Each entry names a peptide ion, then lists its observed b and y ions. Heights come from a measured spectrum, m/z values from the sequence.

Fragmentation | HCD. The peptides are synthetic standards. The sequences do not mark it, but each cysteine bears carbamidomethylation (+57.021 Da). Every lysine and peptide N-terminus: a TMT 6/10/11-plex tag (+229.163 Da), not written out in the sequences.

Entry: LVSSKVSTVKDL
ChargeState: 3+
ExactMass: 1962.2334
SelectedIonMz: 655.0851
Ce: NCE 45
mz_array: [132.102,343.254,442.323,487.326,529.355,536.860,580.376,604.387,616.387,630.900,674.434,680.434,703.455,717.950,761.466,804.503,811.000,891.535,916.577,973.645,990.603,1072.713]
intensity_array: [1,100,41,20,21,8,17,28,14,13,5,5,12,3,8,11,4,23,7,4,8,2]
ann: ["y1","b1","b2","b5++","b3","b6++","b7++","y3","b4","b8++","y8++","b9++","y4","y9++","y10++","y5","y11++","y6","b11++","b5","y7","b6"]

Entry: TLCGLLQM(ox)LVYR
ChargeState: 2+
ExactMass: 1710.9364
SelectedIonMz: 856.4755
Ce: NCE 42
mz_array: [175.119,331.218,338.182,437.251,444.302,550.335,604.333,661.354,774.438,887.522,1015.581,1162.616,1374.769]
intensity_array: [93,100,24,12,32,21,23,53,84,38,21,2,2]
ann: ["y1","b1","y2","y3","b2","y4","b3","b4","b5","b6","b7","b8","b10"]

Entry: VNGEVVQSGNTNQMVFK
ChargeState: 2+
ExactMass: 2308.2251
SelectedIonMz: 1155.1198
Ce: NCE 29
mz_array: [329.239,376.276,443.282,500.303,523.344,622.413,629.346,728.414,753.453,827.482,881.512,955.541,995.555,1042.573,1096.602,1210.645,1213.637,1267.667,1354.699,1482.757,1556.787,1786.896]
intensity_array: [36,100,22,7,93,45,59,68,25,87,14,50,26,14,12,11,14,31,44,48,14,10]
ann: ["b1","y1","b2","b3","y2","y3","b4","b5","y4","b6","y5","b7","y6","b8","y7","y8","b10","y9","y10","y11","b13","b15"]

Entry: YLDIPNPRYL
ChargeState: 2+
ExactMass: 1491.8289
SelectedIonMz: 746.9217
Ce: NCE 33
mz_array: [295.165,393.234,506.318,548.319,599.843,621.345,662.362,681.374,734.429,759.415,831.481,872.499,945.524,987.526,1100.610]
intensity_array: [4,21,9,10,27,100,1,8,31,27,2,65,15,8,10]
ann: ["y2","b1","b2","y4","b8++","b3","y5","b9++","b4","y6","b5","y7","b6","y8","y9"]

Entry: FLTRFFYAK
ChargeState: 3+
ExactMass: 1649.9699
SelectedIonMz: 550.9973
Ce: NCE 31
mz_array: [224.160,305.692,374.239,376.276,377.239,379.226,447.313,447.774,490.323,521.308,530.811,581.335,591.370,602.839,610.376,637.877,757.445,904.513,1275.709]
intensity_array: [1,9,72,55,17,3,100,10,25,13,5,7,10,10,80,22,27,26,2]
ann: ["y2++","y3++","b4++","y1","b1","y4++","y2","b5++","b2","b6++","y6++","y7++","b3","b7++","y3","y8++","y4","y5","b8"]

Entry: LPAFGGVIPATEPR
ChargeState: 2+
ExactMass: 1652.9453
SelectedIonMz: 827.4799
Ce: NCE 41
mz_array: [175.119,272.172,343.254,401.214,440.307,511.344,573.299,658.413,670.352,715.434,772.456,783.436,871.524,882.504,939.526,984.608,996.547,1143.616,1214.653,1311.706]
intensity_array: [25,100,72,2,5,9,2,4,21,2,12,5,12,2,4,5,9,6,5,33]
ann: ["y1","y2","b1","y3","b2","b3","y5","b4","y6","b5","b6","y7","b7","y8","y9","b8","y10","y11","y12","y13"]

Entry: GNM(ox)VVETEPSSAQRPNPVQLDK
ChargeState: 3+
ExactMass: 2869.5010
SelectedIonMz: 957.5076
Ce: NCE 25
mz_array: [376.276,746.407,866.430,875.449,883.492,948.013,998.537,1063.058,1105.540,1112.592,1139.662,1248.124]
intensity_array: [100,7,14,21,93,7,21,14,43,21,14,100]
ann: ["y1","b5","b14++","b6","y14++","y15++","y16++","y17++","b8","y18++","y8","b21++"]

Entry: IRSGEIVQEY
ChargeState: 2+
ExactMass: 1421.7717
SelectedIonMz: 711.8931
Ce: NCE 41
mz_array: [182.081,343.254,386.729,443.271,492.806,499.355,556.835,621.356,643.409,772.451,885.536,984.604,1112.662]
intensity_array: [29,8,100,22,17,6,15,4,6,90,30,16,3]
ann: ["y1","b1","b5++","b6++","b7++","b2","b8++","b9++","b4","b5","b6","b7","b8"]

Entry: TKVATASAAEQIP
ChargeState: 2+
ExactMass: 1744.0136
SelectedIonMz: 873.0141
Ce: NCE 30
mz_array: [116.071,229.155,515.837,559.353,594.871,630.390,694.911,758.940,815.482,858.581,1030.666,1188.735,1259.772,1388.815,1516.874]
intensity_array: [2,2,2,4,9,15,37,100,22,1,1,2,2,3,1]
ann: ["y1","y2","b6++","b7++","b8++","b9++","b10++","b11++","b12++","b4","b6","b8","b9","b10","b11"]

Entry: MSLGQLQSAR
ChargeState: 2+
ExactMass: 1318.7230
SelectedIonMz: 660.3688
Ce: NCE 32
mz_array: [175.119,246.156,361.211,448.243,461.247,561.327,574.331,618.348,702.389,746.407,759.411,859.491,872.495,959.527,987.549,1074.582]
intensity_array: [68,8,58,42,11,36,12,22,9,100,45,53,25,95,29,18]
ann: ["y1","y2","b1","b2","y4","b3","y5","b4","y6","b5","y7","b6","y8","y9","b7","b8"]

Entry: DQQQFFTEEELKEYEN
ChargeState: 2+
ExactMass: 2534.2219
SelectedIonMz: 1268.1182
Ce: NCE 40
mz_array: [345.197,473.256,601.314,729.373,876.441,911.467,1023.510,1024.551,1056.038,1124.557,1253.600,1382.643,1511.685,1512.727]
intensity_array: [100,58,63,73,39,10,17,9,4,6,6,7,4,3]
ann: ["b1","b2","b3","b4","b5","y5","b6","y6","b13++","b7","b8","b9","b10","y10"]

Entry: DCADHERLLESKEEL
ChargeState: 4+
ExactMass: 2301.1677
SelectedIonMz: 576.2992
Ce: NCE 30
mz_array: [132.102,261.145,345.197,371.836,390.187,409.531,414.679,447.226,479.200,482.263,490.240,505.228,519.251,537.968,557.251,613.793,638.337,653.333,670.335,673.398,681.351,691.292,724.365,734.856,737.919,747.445,778.372,806.449,834.477,863.962,963.520]
intensity_array: [37,4,14,5,2,5,8,13,1,2,33,8,14,14,3,5,69,6,8,5,100,24,84,11,14,4,2,7,7,3,2]
ann: ["y1","y2","b1","b7+++","y3","b8+++","b5++","b9+++","b6++","y6++","b10+++","b2","b11+++","y11+++","b7++","b8++","b12+++","y14+++","b9++","y9++","b13+++","b4","b14+++","b10++","y10++","y4","b11++","y11++","y5","y12++","y6"]